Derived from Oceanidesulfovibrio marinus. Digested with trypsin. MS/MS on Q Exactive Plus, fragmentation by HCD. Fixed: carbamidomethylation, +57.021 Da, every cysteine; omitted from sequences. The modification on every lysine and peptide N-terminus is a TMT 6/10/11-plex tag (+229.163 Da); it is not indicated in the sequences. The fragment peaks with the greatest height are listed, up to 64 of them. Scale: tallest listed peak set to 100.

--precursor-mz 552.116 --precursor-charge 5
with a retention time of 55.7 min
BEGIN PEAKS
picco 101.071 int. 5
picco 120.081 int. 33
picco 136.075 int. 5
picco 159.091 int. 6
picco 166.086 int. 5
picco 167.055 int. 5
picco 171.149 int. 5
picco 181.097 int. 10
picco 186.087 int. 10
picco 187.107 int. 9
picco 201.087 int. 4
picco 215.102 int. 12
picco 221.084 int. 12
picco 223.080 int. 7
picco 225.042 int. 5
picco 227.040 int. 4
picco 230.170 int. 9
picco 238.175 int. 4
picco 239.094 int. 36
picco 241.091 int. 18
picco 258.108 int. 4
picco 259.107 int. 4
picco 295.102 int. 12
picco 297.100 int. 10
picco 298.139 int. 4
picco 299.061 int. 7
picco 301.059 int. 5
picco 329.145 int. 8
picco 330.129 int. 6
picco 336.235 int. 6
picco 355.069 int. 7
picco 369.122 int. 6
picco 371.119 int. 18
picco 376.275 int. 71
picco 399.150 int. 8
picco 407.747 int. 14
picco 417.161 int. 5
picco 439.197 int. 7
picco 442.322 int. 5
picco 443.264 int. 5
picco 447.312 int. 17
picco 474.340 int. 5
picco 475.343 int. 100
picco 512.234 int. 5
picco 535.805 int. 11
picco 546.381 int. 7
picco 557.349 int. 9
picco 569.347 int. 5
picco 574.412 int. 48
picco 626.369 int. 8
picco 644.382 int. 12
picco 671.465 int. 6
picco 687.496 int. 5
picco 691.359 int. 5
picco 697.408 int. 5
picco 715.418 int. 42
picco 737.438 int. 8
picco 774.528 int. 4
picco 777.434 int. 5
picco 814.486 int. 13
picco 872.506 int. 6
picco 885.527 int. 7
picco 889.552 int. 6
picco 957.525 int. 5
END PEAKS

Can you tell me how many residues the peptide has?
Number of residues: 23.

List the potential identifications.
VLDSAVANAEQLGGVDVDSLVVK
Match probability: 99%

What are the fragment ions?
475.343 [y(2)], 376.275 [y(1)], 574.412 [y(3)], 715.418 [b(5)], 814.486 [b(6)], 644.382 [b(4)], 215.102 [int(VD)], 186.087 [int(AN)], 187.107 [int(VD-CO)], 230.170 [tag ion], 557.349 [b(3)], 329.145 [int(AEQ)], 626.369 [b(4)-H2O], 885.527 [b(7)], 330.129 [int(DVD)], 889.552 [y(6)], 101.071 [immonium Q], 417.161 [int(DVDS)], 697.408 [b(5)-H2O], 442.322 [b(2)], 687.496 [y(4)], 201.087 [int(AE)], 258.108 [int(EQ)], 774.528 [y(5)], 238.175 [y(2)++]

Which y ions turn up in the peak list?
y1, y2, y3, y4, y5 and y6.